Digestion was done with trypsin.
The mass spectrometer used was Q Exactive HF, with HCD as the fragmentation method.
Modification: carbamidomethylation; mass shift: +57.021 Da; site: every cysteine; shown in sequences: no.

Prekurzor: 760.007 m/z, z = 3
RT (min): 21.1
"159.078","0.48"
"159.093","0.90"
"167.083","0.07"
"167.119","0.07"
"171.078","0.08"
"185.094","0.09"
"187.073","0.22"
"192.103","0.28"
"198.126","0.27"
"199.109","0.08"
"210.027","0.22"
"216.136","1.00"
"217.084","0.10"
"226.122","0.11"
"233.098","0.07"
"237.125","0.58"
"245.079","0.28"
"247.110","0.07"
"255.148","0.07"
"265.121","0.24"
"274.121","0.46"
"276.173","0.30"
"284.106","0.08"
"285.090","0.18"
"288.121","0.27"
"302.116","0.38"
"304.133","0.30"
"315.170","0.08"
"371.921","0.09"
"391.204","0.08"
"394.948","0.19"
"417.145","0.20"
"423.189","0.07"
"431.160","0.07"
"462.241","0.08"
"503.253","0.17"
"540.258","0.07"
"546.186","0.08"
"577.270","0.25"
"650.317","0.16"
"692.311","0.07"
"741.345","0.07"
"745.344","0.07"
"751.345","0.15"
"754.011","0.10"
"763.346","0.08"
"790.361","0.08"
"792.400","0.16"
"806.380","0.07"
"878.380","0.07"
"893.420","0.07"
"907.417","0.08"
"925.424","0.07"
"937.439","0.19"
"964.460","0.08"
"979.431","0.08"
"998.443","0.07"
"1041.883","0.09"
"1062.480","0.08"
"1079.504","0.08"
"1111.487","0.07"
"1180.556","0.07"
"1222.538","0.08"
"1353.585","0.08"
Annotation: nothing assigned
Rank 1: unidentified
Neutral mass: 2276.999 Da